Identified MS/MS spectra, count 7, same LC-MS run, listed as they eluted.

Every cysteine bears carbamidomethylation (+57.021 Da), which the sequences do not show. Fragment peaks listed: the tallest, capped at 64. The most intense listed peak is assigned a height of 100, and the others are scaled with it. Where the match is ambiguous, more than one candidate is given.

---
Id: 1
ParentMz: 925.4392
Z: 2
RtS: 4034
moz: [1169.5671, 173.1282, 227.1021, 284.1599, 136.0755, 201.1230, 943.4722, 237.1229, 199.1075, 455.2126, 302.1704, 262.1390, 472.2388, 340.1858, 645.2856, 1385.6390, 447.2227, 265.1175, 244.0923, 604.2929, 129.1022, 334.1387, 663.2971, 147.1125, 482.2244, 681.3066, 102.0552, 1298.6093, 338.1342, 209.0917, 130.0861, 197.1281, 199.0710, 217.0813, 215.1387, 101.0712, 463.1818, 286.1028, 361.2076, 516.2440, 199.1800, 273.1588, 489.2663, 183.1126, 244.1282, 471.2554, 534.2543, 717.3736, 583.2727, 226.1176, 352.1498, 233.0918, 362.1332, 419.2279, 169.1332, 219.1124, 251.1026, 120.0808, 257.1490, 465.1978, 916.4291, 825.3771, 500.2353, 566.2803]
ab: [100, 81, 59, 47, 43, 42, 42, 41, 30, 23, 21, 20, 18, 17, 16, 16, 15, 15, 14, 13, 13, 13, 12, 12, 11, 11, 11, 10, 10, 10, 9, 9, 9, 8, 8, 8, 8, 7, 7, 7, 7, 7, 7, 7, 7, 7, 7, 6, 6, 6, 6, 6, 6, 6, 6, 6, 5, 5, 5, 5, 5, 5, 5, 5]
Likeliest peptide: SLTYSEPEPELDQVDK (0.99)
Modified residues: none
Formula: C80H124N18O32
Monoisotopic mass: 1848.8629 Da
Fragment assignments:
- imm Q, 101.0712
- imm E, 102.0552
- y1-H2O, 129.1022
- y1-NH3, 130.0861
- imm Y, 136.0755
- y1, 147.1125
- a2, 173.1282
- b2-H2O, 183.1126
- LT-H2O internal, 197.1281
- SE-H2O internal, 199.0710
- EP-CO internal, 199.1075
- b2, 201.1230
- EP-H2O internal, 209.0917
- LT internal, 215.1387
- SE internal, 217.0813
- EP internal, 227.1021
- YS-H2O internal, 233.0918
- TY-CO internal, 237.1229
- DQ internal, 244.0923
- y2-H2O, 244.1282
- YS internal, 251.1026
- y2, 262.1390
- TY internal, 265.1175
- b3-H2O, 284.1599
- b3, 302.1704
- TYS-H2O internal, 334.1387
- PEL internal, 340.1858
- TYS internal, 352.1498
- y3, 361.2076
- b4-H2O, 447.2227
- PELD internal, 455.2126
- y4-H2O, 471.2554
- y8²⁺, 472.2388
- y4, 489.2663
- b5-H2O, 534.2543
- PEPEL internal, 566.2803
- PELDQ internal, 583.2727
- y5, 604.2929
- b6-H2O, 663.2971
- b6, 681.3066
- y6, 717.3736
- y14²⁺, 825.3771
- precursor-H2O²⁺, 916.4291
- y8, 943.4722
- y10, 1169.5671
- y11, 1298.6093
- y12, 1385.6390

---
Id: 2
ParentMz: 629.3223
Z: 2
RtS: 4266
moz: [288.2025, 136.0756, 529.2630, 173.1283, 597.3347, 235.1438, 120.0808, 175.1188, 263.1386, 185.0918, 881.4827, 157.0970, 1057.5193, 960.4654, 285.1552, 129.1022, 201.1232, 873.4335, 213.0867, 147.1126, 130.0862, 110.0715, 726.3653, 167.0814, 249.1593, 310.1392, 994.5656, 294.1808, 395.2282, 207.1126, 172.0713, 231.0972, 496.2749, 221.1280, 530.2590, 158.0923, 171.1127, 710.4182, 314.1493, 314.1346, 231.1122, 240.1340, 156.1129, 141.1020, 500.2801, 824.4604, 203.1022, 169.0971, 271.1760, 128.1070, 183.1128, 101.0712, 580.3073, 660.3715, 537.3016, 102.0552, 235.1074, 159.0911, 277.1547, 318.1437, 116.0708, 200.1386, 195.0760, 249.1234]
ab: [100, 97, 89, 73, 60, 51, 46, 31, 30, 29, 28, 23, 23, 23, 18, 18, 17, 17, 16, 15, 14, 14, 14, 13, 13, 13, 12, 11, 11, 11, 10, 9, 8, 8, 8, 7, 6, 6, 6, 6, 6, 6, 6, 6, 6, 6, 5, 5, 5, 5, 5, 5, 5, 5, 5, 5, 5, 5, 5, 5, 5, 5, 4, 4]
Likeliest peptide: SLPSFTETTFK (0.99)
Modified residues: none
Formula: C58H88N12O19
Monoisotopic mass: 1256.6289 Da
Fragment assignments:
- imm E, 102.0552
- imm F, 120.0808
- y1-H2O, 129.1022
- y1-NH3, 130.0862
- y1, 147.1126
- a2, 173.1283
- b2-H2O, 183.1128
- b2, 201.1232
- y2-NH3, 277.1547
- y2, 294.1808
- y3, 395.2282
- y4, 496.2749
- y9²⁺, 529.2630
- y6, 726.3653
- y7, 873.4335
- y8, 960.4654
- y9, 1057.5193

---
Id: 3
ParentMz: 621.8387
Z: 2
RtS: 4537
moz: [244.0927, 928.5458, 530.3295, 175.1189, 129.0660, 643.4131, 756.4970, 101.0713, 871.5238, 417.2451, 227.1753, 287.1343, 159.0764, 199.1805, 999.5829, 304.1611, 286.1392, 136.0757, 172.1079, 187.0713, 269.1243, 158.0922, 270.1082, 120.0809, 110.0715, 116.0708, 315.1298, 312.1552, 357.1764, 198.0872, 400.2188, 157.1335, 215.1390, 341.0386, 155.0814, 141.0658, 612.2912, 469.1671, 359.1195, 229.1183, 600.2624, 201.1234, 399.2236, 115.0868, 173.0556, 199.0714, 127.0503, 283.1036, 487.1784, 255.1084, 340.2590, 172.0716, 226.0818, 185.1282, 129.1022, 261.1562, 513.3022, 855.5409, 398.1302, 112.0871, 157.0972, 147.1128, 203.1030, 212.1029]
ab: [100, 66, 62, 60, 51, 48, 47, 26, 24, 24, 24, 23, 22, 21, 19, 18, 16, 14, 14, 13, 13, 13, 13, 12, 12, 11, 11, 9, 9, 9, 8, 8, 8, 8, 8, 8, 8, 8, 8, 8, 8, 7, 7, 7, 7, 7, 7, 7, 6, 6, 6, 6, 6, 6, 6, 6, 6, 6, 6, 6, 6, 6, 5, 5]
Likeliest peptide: AGDAGDLILLER (0.99)
Modified residues: none
Formula: C53H91N15O19
Monoisotopic mass: 1241.6616 Da
Fragment assignments:
- a2, 101.0713
- imm R-NH3, 112.0871
- b2, 129.0660
- y1-NH3, 158.0922
- DA-CO internal, 159.0764
- GD internal, 173.0556
- y1, 175.1189
- DA internal, 187.0713
- LI-CO internal, 199.1805
- DL-CO internal, 201.1234
- b3-H2O, 226.0818
- LI internal, 227.1753
- DL internal, 229.1183
- b3, 244.0927
- GDL internal, 286.1392
- y2-NH3, 287.1343
- y2, 304.1611
- b4, 315.1298
- LIL internal, 340.2590
- AGDL internal, 357.1764
- DAGD internal, 359.1195
- GDLI internal, 399.2236
- y3-NH3, 400.2188
- y3, 417.2451
- b6-H2O, 469.1671
- b6, 487.1784
- y4-NH3, 513.3022
- y4, 530.3295
- b7, 600.2624
- y5, 643.4131
- y6, 756.4970
- y7, 871.5238
- y8, 928.5458
- y9, 999.5829

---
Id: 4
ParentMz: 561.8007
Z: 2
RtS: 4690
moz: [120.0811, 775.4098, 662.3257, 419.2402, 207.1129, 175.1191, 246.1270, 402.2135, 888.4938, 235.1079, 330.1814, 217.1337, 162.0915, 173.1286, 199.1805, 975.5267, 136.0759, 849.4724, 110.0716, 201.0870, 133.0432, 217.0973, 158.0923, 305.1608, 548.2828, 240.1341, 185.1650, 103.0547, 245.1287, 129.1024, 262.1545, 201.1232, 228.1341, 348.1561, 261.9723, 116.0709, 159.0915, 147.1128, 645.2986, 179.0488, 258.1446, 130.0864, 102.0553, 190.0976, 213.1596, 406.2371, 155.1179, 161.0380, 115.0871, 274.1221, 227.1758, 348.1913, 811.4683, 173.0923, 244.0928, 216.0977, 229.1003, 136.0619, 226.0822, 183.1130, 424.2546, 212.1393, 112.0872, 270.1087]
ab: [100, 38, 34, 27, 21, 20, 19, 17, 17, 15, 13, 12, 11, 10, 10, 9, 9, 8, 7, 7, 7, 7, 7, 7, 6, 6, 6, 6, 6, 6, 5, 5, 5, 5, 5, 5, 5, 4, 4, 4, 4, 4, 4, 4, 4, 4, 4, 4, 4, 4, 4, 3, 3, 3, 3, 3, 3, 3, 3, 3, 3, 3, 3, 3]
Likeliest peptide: FSIINEPFR (0.99)
Modified residues: none
Formula: C53H79N13O14
Monoisotopic mass: 1121.5869 Da
Fragment assignments:
- imm E, 102.0553
- imm R-NH3, 112.0872
- imm F, 120.0811
- y1-NH3, 158.0923
- SI-CO internal, 173.1286
- y1, 175.1191
- SI-H2O internal, 183.1130
- II-CO internal, 199.1805
- SI internal, 201.1232
- a2, 207.1129
- NE-CO internal, 216.0977
- b2-H2O, 217.0973
- PF-CO internal, 217.1337
- NE-H2O internal, 226.0822
- II internal, 227.1758
- IN internal, 228.1341
- b2, 235.1079
- NE internal, 244.0928
- PF internal, 245.1287
- y2-NH3, 305.1608
- b3-H2O, 330.1814
- b3, 348.1913
- y3-NH3, 402.2135
- y3, 419.2402
- y4, 548.2828
- y5-NH3, 645.2986
- y5, 662.3257
- y6, 775.4098
- y7, 888.4938
- y8, 975.5267

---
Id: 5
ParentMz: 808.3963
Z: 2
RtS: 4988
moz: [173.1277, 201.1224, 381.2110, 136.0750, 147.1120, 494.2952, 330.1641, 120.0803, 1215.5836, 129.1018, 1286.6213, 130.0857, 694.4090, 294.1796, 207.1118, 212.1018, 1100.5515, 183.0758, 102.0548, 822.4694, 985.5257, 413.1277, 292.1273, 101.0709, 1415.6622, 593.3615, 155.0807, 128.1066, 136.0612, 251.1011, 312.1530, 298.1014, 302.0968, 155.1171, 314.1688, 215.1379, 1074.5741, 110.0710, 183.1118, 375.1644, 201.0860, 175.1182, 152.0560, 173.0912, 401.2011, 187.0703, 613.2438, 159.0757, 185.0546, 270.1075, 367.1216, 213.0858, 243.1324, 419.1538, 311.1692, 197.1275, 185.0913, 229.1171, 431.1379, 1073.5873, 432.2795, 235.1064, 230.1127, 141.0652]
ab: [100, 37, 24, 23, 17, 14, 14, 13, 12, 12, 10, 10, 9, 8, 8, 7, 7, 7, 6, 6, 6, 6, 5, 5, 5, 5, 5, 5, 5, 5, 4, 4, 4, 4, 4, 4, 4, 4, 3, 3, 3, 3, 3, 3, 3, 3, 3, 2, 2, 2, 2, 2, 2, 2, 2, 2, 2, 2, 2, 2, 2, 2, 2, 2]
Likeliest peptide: SLEADDYQTVISFK (0.99)
Modified residues: none
Formula: C72H110N16O26
Monoisotopic mass: 1614.7777 Da
Fragment assignments:
- imm Q, 101.0709
- imm E, 102.0548
- imm F, 120.0803
- y1-H2O, 129.1018
- y1-NH3, 130.0857
- imm Y, 136.0750
- y1, 147.1120
- AD-CO internal, 159.0757
- EA-CO internal, 173.0912
- a2, 173.1277
- EA-H2O internal, 183.0758
- b2-H2O, 183.1118
- AD internal, 187.0703
- EA internal, 201.0860
- b2, 201.1224
- SF-CO internal, 207.1118
- QT-H2O internal, 212.1018
- LE-CO internal, 215.1379
- QT internal, 230.1127
- SF internal, 235.1064
- LE internal, 243.1324
- YQ internal, 292.1273
- y2, 294.1796
- ADD internal, 302.0968
- b3-H2O, 312.1530
- LEA internal, 314.1688
- b3, 330.1641
- y3, 381.2110
- b4, 401.2011
- EADD internal, 431.1379
- y4, 494.2952
- y5, 593.3615
- b6-H2O, 613.2438
- y6, 694.4090
- y7, 822.4694
- y8, 985.5257
- y9, 1100.5515
- y10, 1215.5836
- y11, 1286.6213
- y12, 1415.6622

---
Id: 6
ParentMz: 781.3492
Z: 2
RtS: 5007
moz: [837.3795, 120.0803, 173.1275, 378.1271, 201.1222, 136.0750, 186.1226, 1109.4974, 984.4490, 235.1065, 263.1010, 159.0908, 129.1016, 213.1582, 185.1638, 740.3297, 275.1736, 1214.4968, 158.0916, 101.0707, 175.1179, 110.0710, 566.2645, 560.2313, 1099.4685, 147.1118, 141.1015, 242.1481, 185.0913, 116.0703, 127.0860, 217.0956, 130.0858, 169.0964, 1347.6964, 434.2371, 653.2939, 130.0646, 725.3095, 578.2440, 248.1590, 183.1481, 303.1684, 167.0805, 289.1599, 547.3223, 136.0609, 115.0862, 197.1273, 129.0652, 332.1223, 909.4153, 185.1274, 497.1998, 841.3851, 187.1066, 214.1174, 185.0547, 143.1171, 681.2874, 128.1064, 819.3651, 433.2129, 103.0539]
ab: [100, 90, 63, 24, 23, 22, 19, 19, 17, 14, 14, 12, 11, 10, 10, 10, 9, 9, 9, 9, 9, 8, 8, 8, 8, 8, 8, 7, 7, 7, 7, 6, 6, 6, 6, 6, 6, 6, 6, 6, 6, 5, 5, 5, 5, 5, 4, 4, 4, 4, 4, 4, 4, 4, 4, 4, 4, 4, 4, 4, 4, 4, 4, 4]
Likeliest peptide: SLFDDFPSSGGYGGR (0.99)
Modified residues: none
Formula: C69H96N18O24
Monoisotopic mass: 1560.6845 Da
Fragment assignments:
- imm F, 120.0803
- imm Y, 136.0750
- y1-NH3, 158.0916
- PS-H2O internal, 167.0805
- a2, 173.1275
- y1, 175.1179
- PS internal, 185.0913
- b2, 201.1222
- FD-CO internal, 235.1065
- FD internal, 263.1010
- y3, 289.1599
- FDD internal, 378.1271
- b5-H2O, 560.2313
- y6, 566.2645
- b5, 578.2440
- y7, 653.2939
- y13²⁺, 681.2874
- b6, 725.3095
- y8, 740.3297
- y9-H2O, 819.3651
- y9, 837.3795
- y10, 984.4490
- y11, 1099.4685
- y12, 1214.4968

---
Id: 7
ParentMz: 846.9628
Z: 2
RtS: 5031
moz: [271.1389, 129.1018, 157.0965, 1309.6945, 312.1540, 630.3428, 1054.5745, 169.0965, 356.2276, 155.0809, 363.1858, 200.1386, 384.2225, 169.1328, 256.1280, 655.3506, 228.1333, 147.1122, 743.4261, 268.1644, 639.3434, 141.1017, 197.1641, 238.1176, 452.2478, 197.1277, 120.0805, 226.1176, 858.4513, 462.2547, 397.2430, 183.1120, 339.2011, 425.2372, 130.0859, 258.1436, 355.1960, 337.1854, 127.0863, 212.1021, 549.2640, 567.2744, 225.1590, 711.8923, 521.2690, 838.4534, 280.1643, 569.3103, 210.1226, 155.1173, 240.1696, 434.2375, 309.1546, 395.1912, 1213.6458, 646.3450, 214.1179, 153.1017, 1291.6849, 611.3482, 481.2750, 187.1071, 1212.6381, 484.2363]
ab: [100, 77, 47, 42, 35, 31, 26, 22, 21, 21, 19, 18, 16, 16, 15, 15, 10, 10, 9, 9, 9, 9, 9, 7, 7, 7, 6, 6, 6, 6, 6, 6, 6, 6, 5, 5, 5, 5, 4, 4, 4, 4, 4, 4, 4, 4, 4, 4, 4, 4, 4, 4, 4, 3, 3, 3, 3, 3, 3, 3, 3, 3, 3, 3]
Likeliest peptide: GVNLPGTPVDLPAVSEK (0.99)
Modified residues: none
Formula: C75H125N19O25
Monoisotopic mass: 1691.9094 Da
Fragment assignments:
- PG-CO internal, 127.0863
- a2, 129.1018
- y1-NH3, 130.0859
- PA-CO internal, 141.1017
- y1, 147.1122
- PG internal, 155.0809
- b2, 157.0965
- PA internal, 169.0965
- PV-CO internal, 169.1328
- VS internal, 187.1071
- PV internal, 197.1277
- NL-CO internal, 200.1386
- VN internal, 214.1179
- NL internal, 228.1333
- PGT-H2O internal, 238.1176
- PGT internal, 256.1280
- y2-H2O, 258.1436
- LPG internal, 268.1644
- b3, 271.1389
- PVD internal, 312.1540
- GTPV internal, 355.1960
- a4, 356.2276
- y3, 363.1858
- b4, 384.2225
- PVDL internal, 425.2372
- PGTPV internal, 452.2478
- y4, 462.2547
- b5, 481.2750
- PAVSE internal, 484.2363
- b6-NH3, 521.2690
- PGTPVD internal, 567.2744
- y11-H2O²⁺, 569.3103
- a7, 611.3482
- y6, 630.3428
- b7, 639.3434
- y13-H2O²⁺, 646.3450
- y13²⁺, 655.3506
- y14²⁺, 711.8923
- y7, 743.4261
- y8, 858.4513
- y10, 1054.5745
- y12, 1212.6381
- b13-H2O, 1213.6458
- y13-H2O, 1291.6849
- y13, 1309.6945

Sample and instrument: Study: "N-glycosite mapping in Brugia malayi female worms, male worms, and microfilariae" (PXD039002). organism=Brugia malayi. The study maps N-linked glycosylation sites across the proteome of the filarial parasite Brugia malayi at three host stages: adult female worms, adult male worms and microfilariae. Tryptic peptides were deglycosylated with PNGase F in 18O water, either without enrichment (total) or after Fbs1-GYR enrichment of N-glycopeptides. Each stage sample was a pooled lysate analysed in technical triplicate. Experimental condition: material: microfilariae; time: microfilariae; treatment: PNGase F deglycosylation in 18O water; extract: total tryptic peptides (no enrichment). Protease for the digest: trypsin. The peptide ions were fragmented by HCD; the mass spectrometer was Q Exactive.